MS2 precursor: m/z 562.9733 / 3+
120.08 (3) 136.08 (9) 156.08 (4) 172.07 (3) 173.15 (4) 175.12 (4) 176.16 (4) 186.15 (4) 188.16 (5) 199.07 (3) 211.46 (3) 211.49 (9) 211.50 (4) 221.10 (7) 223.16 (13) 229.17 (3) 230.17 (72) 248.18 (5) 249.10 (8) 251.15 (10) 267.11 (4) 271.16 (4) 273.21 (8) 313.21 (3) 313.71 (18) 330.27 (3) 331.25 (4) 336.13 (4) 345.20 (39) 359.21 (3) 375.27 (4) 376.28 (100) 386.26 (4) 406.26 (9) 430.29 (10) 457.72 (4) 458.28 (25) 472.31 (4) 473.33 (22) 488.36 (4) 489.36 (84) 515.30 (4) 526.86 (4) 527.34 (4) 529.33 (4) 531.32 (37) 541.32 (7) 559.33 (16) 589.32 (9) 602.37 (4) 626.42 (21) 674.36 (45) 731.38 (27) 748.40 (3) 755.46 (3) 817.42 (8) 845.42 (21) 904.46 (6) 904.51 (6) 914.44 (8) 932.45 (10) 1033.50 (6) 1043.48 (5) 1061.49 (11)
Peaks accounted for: y1 +K[TMT6plex] (376.28) | y2 +L (489.36) | y3 +H (626.42) | y3²⁺ (313.71) | y4 +E (755.46) | b1 +[TMT6plex]-D (345.20) | b2 +I (458.28) | b3 +T (559.33) | b4 +D (674.36) | b5 +G (731.38) | b6 +N (845.42) | b7 +S (932.45) | b8 +E (1061.49) | b3-H2O (541.32) | b7-H2O (914.44) | b8-H2O (1043.48) | a2 (430.29) | a6 (817.42) | a7 (904.46) | a8 (1033.50) | internal GN (172.07) | internal HL-CO (223.16) | internal EH-H2O (249.10) | internal HL (251.15) | internal EH (267.11) | cleaved tag (230.17)
Interpretation: [TMT6plex]-DITDGNSEHLK[TMT6plex], very strong, 99%
Molecular formula: C66[13C]8H121N17[15N]2O25; Mass error: -0.6 ppm; Explained intensity: 72%; Bond coverage: 10 of 10; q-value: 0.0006; Specificity: one end was not made by the enzyme

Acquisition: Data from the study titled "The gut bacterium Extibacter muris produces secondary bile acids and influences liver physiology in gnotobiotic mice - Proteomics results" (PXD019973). Source organism: Mus musculus. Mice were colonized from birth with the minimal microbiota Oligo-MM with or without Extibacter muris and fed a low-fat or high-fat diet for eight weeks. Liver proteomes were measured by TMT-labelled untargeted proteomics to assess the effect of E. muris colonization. Sample details: material: liver. Enzymatic digestion was performed using trypsin. Tandem mass spectra were obtained on Q Exactive HF.